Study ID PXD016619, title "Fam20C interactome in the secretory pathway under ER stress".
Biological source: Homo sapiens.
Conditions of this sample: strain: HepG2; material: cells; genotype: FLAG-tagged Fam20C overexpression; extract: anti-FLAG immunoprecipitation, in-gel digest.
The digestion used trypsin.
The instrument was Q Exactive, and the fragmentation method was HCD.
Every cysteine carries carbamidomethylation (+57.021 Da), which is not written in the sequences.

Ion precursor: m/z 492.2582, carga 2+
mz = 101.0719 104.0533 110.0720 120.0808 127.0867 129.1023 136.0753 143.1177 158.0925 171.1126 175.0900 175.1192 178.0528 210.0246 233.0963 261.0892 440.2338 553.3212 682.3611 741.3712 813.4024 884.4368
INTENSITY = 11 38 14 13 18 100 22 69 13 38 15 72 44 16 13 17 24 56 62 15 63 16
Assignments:
y1	175.1192
y3	440.2338
y4	553.3212
y5	682.3611
y6	813.4024
y7	884.4368
b2	171.1126
y1-NH3	158.0925
a2	143.1177
ME-CO internal	233.0963
ME internal	261.0892
Imm-Q	101.0719
Imm-M	104.0533
Imm-H	110.0720
Match: VAMEIQHR
Match probability: 0.99
Could also be: none
Modifications: none; Precursor mass error: +0.0 ppm; Explained intensity: 67%; Organism: Homo sapiens; Observed mass: 982.502 Da; Order not shown by the fragments: Q6-H7